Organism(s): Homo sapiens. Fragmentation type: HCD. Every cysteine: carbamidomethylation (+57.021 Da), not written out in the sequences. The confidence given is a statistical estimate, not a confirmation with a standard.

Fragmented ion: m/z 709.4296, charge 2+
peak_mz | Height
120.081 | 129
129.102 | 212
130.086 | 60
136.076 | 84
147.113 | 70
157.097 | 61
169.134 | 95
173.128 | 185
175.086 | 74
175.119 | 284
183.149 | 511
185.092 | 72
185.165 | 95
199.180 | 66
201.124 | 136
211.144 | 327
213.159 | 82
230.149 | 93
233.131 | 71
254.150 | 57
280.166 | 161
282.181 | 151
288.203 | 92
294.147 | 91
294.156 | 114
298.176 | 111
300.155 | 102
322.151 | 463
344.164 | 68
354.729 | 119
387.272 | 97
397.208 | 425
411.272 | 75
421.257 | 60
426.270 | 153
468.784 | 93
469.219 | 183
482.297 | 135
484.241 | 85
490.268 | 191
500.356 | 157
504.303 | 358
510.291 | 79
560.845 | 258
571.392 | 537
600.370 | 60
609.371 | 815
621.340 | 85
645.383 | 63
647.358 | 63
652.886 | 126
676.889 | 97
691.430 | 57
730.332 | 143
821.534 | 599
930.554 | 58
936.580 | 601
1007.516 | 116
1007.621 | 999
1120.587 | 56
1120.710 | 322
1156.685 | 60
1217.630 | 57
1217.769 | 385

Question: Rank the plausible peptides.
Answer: LSPLADLHALVLR
Match confidence: 99%
Other contenders: nothing close

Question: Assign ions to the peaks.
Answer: 609.371 y11++, 821.534 y7, 571.392 y5, 183.149 internal PL-CO, 397.208 internal PLAD, 504.303 y9++, 211.144 internal PL, 175.119 y1, 560.845 y10++, 173.128 a2, 280.166 b3-H2O, 500.356 y4, 282.181 internal PLA, 201.124 b2, 482.297 b5, 652.886 y12++, 354.729 y6++, 298.176 b3, 300.155 internal LAD, 387.272 y3, 185.165 internal LV-CO, 468.784 y8++, 288.203 y2, 213.159 internal LV, 510.291 internal PLADL, 411.272 y7++, 185.092 internal SP, 157.097 internal SP-CO, 600.370 y11-H2O++, 421.257 internal HALV, 691.430 y6-NH3